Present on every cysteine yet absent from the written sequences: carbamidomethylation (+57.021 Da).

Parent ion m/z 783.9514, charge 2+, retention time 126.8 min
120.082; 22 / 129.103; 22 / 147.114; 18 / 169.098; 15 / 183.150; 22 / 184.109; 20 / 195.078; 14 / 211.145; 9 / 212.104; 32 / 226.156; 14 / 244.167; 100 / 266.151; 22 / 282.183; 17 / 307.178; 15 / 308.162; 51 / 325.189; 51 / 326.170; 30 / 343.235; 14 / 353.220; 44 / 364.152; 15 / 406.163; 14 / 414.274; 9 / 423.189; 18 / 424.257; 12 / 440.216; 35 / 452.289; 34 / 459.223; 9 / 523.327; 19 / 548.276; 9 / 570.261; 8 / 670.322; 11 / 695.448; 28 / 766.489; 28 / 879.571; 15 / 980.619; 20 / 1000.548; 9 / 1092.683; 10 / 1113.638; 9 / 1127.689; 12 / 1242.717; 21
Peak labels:
m/z 147.114: y1+ +K
m/z 244.167: y2+ +P
m/z 343.235: y3+ +V
m/z 414.274: y4+ +A
m/z 695.448: y7+ +PAL
m/z 766.489: y8+ +A
m/z 879.571: y9+ +I
m/z 980.619: y10+ +T
m/z 1127.689: y11+ +F
m/z 1242.717: y12+ +D
m/z 212.104: b2+ +NP
m/z 325.189: b3+ +I
m/z 440.216: b4+ +D
m/z 129.103: y1-H2O+
m/z 226.156: y2-H2O+
m/z 195.078: b2-NH3+
m/z 307.178: b3-H2O+
m/z 308.162: b3-NH3+
m/z 423.189: b4-NH3+
m/z 570.261: b5-NH3+
m/z 670.322: b6-H2O+
m/z 184.109: a2+
m/z 169.098: internal AP
m/z 183.150: internal PI-CO
m/z 211.145: internal PI
m/z 282.183: internal IAP
m/z 326.170: internal PID
m/z 353.220: internal IAPA
m/z 364.152: internal DFT
m/z 452.289: internal PALAV
m/z 120.082: imm F
Top candidate: NPIDFTIAPALAVPK
Assignment confidence: 99%
Elemental formula: C74H119N17O20
Calculated mass: 1565.8817 Da
Error: +4.2 ppm
Matched intensity: 87%
Source protein: Acetyl-CoA acetyltransferase (ERG10, A0A1D8PH52)
Protein's organism: Candida albicans
Observed mass: 1565.888 Da
Order not fixed by the main ion series: N1-P2, P9-L11

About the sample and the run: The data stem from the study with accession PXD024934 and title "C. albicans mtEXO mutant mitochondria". In terms of species, the sample is from Candida albicans. Conditions of this sample: material: isolated mitochondria; extract: FASP trypsin digest. Peptides were produced with trypsin as the protease. Acquisition: HCD on LTQ Orbitrap Elite.